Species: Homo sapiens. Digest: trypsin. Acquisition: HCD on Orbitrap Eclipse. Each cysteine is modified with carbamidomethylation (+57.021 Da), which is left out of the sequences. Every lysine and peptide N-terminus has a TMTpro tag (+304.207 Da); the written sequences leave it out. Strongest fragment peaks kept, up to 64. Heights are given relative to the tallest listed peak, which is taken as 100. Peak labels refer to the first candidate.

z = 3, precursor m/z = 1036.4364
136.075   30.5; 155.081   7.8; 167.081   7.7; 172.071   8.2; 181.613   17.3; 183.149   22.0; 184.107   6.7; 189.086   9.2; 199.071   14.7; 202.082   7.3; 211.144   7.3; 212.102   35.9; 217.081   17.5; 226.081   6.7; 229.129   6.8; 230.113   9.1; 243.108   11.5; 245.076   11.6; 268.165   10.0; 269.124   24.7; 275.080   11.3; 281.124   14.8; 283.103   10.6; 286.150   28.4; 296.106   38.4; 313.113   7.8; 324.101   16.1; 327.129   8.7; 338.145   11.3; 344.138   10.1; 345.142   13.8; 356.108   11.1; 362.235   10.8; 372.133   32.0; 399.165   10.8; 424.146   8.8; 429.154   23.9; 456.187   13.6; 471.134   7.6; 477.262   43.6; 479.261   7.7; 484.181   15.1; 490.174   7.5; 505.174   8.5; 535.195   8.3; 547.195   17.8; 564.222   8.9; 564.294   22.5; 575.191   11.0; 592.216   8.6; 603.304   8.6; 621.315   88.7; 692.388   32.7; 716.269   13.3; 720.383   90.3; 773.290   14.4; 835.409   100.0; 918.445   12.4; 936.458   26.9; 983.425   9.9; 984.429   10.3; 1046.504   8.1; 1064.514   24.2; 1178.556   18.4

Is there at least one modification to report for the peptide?
No, there is none to report.

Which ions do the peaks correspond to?
345.142,y2 +YY
505.174,y3 +C
716.269,y5 +PN
773.290,y6 +G
983.425,y8 +PL
362.235,b1 +G
477.262,b2 +D
564.294,b3 +S
621.315,b4 +G
720.383,b5 +V
835.409,b6 +D
936.458,b7 +T
1064.514,b8 +Q
1178.556,b9 +N
603.304,b4-H2O
918.445,b7-H2O
1046.504,b8-H2O
692.388,a5
155.081,internal-GP
172.071,internal-GN
183.149,internal-PL-CO
184.107,internal-PN-CO
189.086,internal-DT-CO
199.071,internal-DT-H2O
202.082,internal-NS
211.144,internal-PL
212.102,internal-PN
217.081,internal-DT
230.113,internal-TQ
243.108,internal-QN
245.076,internal-DE
268.165,internal-PLG
269.124,internal-GPN
275.080,internal-NC
296.106,internal-CY-CO
324.101,internal-CY
372.133,internal-PNC
429.154,internal-GPNC
479.261,internal-PLGPN
535.195,internal-PNCY
136.075,imm. Y
984.429,y8 isotope

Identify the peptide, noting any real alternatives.
GDSGVDTQNSEGNADEEDPLGPNCYY
Estimated probability: 99%

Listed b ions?
b1, b2, b3, b4, b5, b6, b7, b8 and b9.